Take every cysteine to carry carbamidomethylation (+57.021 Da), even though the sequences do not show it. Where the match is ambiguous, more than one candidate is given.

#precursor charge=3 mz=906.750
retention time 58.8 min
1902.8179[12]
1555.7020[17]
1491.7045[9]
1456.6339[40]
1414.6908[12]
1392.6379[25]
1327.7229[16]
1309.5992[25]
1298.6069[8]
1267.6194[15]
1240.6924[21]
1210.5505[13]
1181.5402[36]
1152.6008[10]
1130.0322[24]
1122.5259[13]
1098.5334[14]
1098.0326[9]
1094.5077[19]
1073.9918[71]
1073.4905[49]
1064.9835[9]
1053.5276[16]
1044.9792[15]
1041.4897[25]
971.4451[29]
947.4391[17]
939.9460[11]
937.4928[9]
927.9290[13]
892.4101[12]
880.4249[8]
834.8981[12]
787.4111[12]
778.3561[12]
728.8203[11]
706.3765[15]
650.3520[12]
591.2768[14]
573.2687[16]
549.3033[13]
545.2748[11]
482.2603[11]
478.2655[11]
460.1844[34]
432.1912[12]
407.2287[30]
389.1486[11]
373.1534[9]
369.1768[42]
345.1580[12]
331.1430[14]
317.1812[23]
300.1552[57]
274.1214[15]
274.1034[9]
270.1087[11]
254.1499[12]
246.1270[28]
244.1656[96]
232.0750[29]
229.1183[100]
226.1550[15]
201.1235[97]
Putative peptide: DLACLGFSADLVM(ox)QSFCHTAAYPK
How sure: confident, 99%
Other possibilities: none in contention
Modified residues: oxidation on M13
Monoisotopic mass: 2717.2288 Da
Backbone bonds with an ion: 21 of 23
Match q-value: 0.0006
Protein: Aconitate hydratase B (acnB, Q0K3Q9)
Position in protein: 430-453
Taxon: Cupriavidus necator
Measured neutral mass: 2717.228 Da
Residues the ladder does not order: D1-L2, P23-K24
Identified fragments:
244.1656  y(2)
407.2287  y(3)
478.2655  y(4)
549.3033  y(5)
650.3520  y(6)
787.4111  y(7)
947.4391  y(8)
1094.5077  y(9)
1181.5402  y(10)
591.2768  y(10) 2+
1309.5992  y(11)
1456.6339  y(12)
728.8203  y(12) 2+
1555.7020  y(13)
778.3561  y(13) 2+
834.8981  y(14) 2+
892.4101  y(15) 2+
927.9290  y(16) 2+
971.4451  y(17) 2+
1044.9792  y(18) 2+
1073.4905  y(19) 2+
1130.0322  y(20) 2+
229.1183  b(2)
300.1552  b(3)
460.1844  b(4)
573.2687  b(5)
226.1550  y(2)-H2O
1392.6379  y(12)-CH4SO
1491.7045  y(13)-CH4SO
1041.4897  y(19)-CH4SO 2+
1064.9835  y(19)-NH3 2+
1098.0326  y(20)-CH4SO 2+
201.1235  a(2)
432.1912  a(4)
545.2748  a(5)
232.0750  int AC
246.1270  int CL-CO
274.1034  int SAD
274.1214  int CL
331.1430  int CLG
345.1580  int LAC
1073.9918  y(19) 2+ 13C
1098.5334  y(20)-CH4SO 2+ 13C

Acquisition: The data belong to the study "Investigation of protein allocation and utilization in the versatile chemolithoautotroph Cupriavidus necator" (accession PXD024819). Organism of origin: Cupriavidus necator H16. Conditions of this sample: strain: H16 (DSM 428); genome: GCA_000009285.2; material: whole cells; setting: chemostat steady state; medium: minimal medium, ammonium limitation (fructose carbon source); dilution rate: 0.25 per hour. Peptides were generated by digestion with trypsin. Instrument and fragmentation method: Q Exactive HF, HCD.